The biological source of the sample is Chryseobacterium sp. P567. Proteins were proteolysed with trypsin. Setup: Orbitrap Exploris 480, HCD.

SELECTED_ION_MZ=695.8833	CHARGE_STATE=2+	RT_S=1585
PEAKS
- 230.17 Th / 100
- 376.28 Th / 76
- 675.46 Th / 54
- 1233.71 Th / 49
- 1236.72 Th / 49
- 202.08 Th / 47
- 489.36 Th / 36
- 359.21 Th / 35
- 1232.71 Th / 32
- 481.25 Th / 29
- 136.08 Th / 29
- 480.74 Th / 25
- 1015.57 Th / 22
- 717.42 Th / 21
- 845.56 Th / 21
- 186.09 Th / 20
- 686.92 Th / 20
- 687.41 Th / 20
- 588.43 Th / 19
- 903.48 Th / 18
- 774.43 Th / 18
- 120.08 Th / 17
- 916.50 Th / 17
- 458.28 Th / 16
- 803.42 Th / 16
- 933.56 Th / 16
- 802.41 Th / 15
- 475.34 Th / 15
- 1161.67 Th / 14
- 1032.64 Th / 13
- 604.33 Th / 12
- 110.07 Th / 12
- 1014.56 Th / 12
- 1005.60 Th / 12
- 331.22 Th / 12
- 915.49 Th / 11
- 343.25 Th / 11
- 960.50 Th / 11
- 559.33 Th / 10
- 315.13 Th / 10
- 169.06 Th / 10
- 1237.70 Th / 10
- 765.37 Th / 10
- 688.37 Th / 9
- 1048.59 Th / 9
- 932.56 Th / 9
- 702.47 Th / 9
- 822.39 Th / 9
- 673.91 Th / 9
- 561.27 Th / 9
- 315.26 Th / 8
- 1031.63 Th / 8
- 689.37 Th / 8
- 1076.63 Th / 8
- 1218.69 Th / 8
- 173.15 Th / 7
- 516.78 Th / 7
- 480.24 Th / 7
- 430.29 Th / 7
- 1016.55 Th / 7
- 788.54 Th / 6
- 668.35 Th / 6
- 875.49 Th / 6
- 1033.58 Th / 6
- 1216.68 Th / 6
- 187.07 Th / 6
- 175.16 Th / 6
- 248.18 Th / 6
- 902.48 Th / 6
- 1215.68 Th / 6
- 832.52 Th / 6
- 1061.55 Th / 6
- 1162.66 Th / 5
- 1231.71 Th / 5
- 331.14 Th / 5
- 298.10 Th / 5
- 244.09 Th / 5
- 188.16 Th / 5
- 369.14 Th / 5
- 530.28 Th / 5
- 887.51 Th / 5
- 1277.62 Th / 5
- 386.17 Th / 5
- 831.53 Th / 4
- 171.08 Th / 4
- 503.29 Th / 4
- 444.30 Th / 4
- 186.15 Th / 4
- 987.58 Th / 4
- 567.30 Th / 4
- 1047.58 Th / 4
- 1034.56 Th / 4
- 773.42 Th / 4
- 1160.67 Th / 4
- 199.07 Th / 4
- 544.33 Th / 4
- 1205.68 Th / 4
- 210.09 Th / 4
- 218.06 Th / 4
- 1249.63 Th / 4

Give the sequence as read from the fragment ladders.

The precursor at m/z 695.8833 with charge 2+ has a neutral mass of 1389.752 Da.

The y series goes from the C-terminus, and its starting value is water plus a proton (19.018):
y1 376.28: +357.26 = K(+229.16)
y2 489.36: +113.08 = L/I
y3 588.43: +99.07 = V
y4 675.46: +87.03 = S
y5 788.54: +113.08 = L/I
y6 845.56: +57.02 = G
y7 1005.60: +160.04 = C(+57.02)
y8 1076.63: +71.03 = A
y9 1205.68: +129.05 = E
Gap between the last y ion and the whole peptide (MH+): 185.08 = a gap that could be A + N, or G + Q

Starting from a proton (1.007), the b series reads from the N-terminus:
b2 186.09: +185.08 = a gap that could be A + N, or G + Q
b3 315.13: +129.04 = E
b4 386.17: +71.04 = A

Putting the steps together: <185.08>EAC[Carbamidomethyl]GLSVLK[TMT6plex]. This is not a full sequence. L stands for leucine or isoleucine, which have the same mass.

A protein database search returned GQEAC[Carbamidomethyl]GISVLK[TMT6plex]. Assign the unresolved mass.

185.08: GQ, 185.080 by calculation
Peptide mass: 1389.749 Da (calculated).

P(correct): 0.99
Interpreted peaks:
- b(2)-NH3, 169.06
- b(2), 186.09
- intact tag, 230.17
- b(3)-NH3, 298.10
- b(3), 315.13
- internal C[Carbamidomethyl]GI, 331.14
- b(4)-NH3, 369.14
- y(1), 376.28
- b(4), 386.17
- y(2), 489.36
- y(3), 588.43
- y(4), 675.46
- y(5), 788.54
- y(6), 845.56
- y(7)-H2O, 987.58
- y(7), 1005.60
- y(8), 1076.63
- y(9), 1205.68